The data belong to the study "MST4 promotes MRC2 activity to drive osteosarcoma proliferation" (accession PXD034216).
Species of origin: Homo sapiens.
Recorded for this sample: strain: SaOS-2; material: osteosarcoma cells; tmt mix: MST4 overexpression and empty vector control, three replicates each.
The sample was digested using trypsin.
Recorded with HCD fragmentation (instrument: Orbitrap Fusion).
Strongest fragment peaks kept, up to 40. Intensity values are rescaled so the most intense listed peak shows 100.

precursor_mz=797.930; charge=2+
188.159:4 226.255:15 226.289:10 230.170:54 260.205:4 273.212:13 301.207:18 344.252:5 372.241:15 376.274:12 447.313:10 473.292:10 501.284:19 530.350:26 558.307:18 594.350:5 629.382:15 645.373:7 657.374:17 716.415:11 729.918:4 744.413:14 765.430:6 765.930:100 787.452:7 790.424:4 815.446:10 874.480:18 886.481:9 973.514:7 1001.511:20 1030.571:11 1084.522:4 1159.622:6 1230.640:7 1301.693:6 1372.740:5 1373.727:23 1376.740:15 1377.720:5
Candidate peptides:
- [+229.1629]-AAEGVSAADM[+15.9949]AK[+229.1629] [near certain, 99%]
Modified residues: a TMT 6/10/11-plex tag on the N-terminus, oxidation on M10 and a TMT 6/10/11-plex tag on K12
Calculated monoisotopic mass: 1593.8438 Da
Explained intensity: 79%
Backbone bonds with an ion: 11 of 11
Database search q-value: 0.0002
Taxon: Homo sapiens
Precursor neutral mass: 1593.845 Da
Identified fragments:
188.159 4 n/a
226.255 15 n/a
226.289 10 n/a
230.170 54 intact tag
260.205 4 n/a
273.212 13 a1+
301.207 18 b1+
344.252 5 a2+
372.241 15 b2+
376.274 12 y1+
447.313 10 y2+
473.292 10 a3+
501.284 19 b3+
530.350 26 y3-CH4SO+
558.307 18 b4+
594.350 5 y3+
629.382 15 a5+
645.373 7 y4-CH4SO+
657.374 17 b5+
716.415 11 a6+
729.918 4 n/a
744.413 14 b6+
765.430 6 n/a
765.930 100 precursor-CH4SO++
787.452 7 a7+
790.424 4 n/a
815.446 10 b7+
874.480 18 y7-CH4SO+
886.481 9 b8+
973.514 7 a9+
1001.511 20 b9+
1030.571 11 y9-CH4SO+
1084.522 4 n/a
1159.622 6 n/a
1230.640 7 n/a
1301.693 6 n/a
1372.740 5 n/a
1373.727 23 n/a
1376.740 15 n/a
1377.720 5 n/a